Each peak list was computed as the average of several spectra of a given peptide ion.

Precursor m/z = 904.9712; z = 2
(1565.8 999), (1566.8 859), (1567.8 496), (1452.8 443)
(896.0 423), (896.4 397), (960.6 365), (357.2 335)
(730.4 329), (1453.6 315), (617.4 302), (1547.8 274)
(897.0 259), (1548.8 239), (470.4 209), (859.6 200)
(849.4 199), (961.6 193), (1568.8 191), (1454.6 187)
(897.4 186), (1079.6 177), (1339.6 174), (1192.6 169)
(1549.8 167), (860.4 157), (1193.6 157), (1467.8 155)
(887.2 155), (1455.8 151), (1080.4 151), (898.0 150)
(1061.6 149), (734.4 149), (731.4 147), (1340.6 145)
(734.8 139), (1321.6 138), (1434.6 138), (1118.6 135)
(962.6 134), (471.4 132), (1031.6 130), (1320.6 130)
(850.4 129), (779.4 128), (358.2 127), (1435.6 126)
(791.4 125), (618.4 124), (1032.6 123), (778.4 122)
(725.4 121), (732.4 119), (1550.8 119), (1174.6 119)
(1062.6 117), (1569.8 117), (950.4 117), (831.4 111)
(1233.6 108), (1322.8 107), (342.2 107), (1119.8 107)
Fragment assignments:
ion	m/z
y3+ +LPK	357.2
y4+ +L	470.4
y5+ +M(ox)	617.4
y6+ +L	730.4
y7+ +E	859.6
y8+ +T	960.6
y9+ +A	1031.6
y10+ +S	1118.6
y11+ +D	1233.6
y12+ +S	1320.6
y13+ +F	1467.8
y13++	734.4
b3+ +DLI	342.2
b7+	778.4
b8+ +A	849.4
b9+ +T	950.4
b10+ +E	1079.6
b11+ +L	1192.6
b12+ +M(ox)	1339.6
b13+ +L	1452.8
b14+ +L	1565.8
b8-H2O+	831.4
b10-H2O+	1061.6
b11-H2O+	1174.6
b12-H2O+	1321.6
b14-H2O+	1547.8
prec-H2O++	896.0
y5+ 13C	618.4
y6+ 13C	731.4
b8+ 13C	850.4
y8+ 13C	961.6
b10-H2O+ 13C	1062.6
b10+ 13C	1080.4
b11+ 13C	1193.6
b12+ 13C	1340.6
b14-H2O+ 13C	1548.8
b14+ 13C	1566.8
Peptide: DLIFSDSATELM(ox)LLPK [99%]
Formula: C81H133N17O27S; Monoisotopic mass: 1807.9278 Da; Bond coverage: 12 of 15; Residues whose order the peaks leave open: D1-I3, P15-K16

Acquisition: Organism(s): Danio rerio. Fragmented by CID. Fragment m/z values are accurate only to about 0.5.